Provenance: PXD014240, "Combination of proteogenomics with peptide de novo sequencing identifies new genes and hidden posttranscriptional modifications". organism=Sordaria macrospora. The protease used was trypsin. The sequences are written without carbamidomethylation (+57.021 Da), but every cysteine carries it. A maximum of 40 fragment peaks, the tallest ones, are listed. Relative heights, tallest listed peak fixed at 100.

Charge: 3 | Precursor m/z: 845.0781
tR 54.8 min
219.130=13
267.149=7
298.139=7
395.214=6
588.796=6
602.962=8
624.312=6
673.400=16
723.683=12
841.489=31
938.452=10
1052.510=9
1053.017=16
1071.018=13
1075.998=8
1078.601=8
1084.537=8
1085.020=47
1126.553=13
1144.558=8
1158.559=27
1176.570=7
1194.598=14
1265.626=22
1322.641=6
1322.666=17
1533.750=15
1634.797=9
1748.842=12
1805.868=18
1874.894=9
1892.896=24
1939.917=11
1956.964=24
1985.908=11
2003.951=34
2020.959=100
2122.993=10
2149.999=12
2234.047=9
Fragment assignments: y(2) = 219.130; b(3) = 395.214; b(11) = 1194.598; b(12) = 1265.626; b(13) = 1322.666; b(15) = 1533.750; b(16) = 1634.797; b(17) = 1748.842; b(18) = 1805.868; b(19) = 1892.896; b(20) = 2020.959; b(11)-H2O++ = 588.796; b(19)-H2O = 1874.894; b(19)-NH3++ = 938.452; b(20)-CH4SO = 1956.964; b(20)-NH3 = 2003.951; b(21)-H2O = 2149.999; b(21)-NH3++ = 1075.998
Best hit: HTRPGLLSM(ox)ANAGPNTNGSQFFVT (85%); alternatively HTRP(ox)GLLSMANAGPNTNGSQFFVT (10%)
Mods: oxidation on M9; Precursor mass error: -2.2 ppm; Intensity explained: 55%; Cleavages seen: 11 of 23; Protein match: Peptidyl-prolyl cis-trans isomerase (SMACR_01404, A0A8S8ZUD7); Protein positions: 147-170; Neutral mass: 2532.212 Da; Specificity: one end was not made by the enzyme; Residues whose order the peaks leave open: H1-R3, P4-N11, P14-N15, V23-T24